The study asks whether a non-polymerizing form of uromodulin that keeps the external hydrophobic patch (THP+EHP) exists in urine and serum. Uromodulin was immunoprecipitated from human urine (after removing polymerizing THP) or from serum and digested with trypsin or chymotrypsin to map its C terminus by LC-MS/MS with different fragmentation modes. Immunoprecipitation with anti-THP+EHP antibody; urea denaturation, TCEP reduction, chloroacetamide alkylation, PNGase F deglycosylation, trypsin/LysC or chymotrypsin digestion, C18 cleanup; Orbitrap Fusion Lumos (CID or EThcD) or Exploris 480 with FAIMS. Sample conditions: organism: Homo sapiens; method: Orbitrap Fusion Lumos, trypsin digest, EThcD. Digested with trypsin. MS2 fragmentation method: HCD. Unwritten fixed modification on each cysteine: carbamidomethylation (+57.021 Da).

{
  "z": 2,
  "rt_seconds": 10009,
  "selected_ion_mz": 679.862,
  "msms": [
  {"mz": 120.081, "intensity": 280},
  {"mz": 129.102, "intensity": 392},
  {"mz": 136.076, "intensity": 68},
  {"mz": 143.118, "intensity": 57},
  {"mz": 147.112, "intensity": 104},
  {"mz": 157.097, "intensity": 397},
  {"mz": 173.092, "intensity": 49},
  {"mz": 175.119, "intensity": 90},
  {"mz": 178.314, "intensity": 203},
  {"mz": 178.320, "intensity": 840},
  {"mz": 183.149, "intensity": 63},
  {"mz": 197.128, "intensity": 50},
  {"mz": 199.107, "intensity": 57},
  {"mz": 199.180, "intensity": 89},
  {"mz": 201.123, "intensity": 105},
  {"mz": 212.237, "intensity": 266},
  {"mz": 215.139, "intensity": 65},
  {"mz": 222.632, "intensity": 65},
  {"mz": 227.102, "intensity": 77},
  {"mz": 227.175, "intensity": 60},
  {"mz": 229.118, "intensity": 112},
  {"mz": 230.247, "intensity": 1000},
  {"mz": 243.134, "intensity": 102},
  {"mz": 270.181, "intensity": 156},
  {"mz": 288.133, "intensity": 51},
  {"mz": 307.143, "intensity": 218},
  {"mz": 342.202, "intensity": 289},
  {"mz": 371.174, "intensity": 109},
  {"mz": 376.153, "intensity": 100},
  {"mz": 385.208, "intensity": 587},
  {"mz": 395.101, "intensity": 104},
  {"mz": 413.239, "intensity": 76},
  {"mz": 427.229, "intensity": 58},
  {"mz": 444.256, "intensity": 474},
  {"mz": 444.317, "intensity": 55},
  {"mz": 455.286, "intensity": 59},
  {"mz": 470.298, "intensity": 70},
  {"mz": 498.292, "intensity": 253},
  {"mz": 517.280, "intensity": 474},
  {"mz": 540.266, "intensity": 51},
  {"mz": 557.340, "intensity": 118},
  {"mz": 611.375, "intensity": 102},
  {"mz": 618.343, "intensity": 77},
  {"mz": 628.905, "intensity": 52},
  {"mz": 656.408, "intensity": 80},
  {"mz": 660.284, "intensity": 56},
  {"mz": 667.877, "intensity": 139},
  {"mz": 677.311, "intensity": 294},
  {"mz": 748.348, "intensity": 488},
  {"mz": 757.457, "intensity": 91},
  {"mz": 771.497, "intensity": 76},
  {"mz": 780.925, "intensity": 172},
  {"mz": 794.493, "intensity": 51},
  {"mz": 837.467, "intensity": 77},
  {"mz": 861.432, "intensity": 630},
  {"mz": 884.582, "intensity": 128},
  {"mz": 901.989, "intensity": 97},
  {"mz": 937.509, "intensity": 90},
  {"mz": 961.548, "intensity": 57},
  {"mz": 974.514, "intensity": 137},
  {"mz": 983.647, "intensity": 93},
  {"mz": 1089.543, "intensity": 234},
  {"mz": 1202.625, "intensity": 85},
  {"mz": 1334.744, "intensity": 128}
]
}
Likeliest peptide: [Carbamyl]-LLDILACPICK
Estimated confidence: 90%
Other contenders: none in contention
Modified residues: carbamylation on the N-terminus; Explained intensity: 49%; Bonds covered: 9 of 10; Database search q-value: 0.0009
Fragment ions: 129.102 a1; 147.112 y1; 157.097 b1; 199.180 internal IL-CO; 201.123 internal LD-CO; 227.175 internal IL; 229.118 internal LD; 270.181 b2; 307.143 y2; 342.202 internal LDI; 371.174 internal CPI; 385.208 b3; 413.239 internal DILA; 455.286 internal LDIL; 470.298 a4; 498.292 b4; 517.280 y4; 611.375 b5; 660.284 y5-NH3; 677.311 y5; 748.348 y6; 861.432 y7; 974.514 y8; 1089.543 y9; 1202.625 y10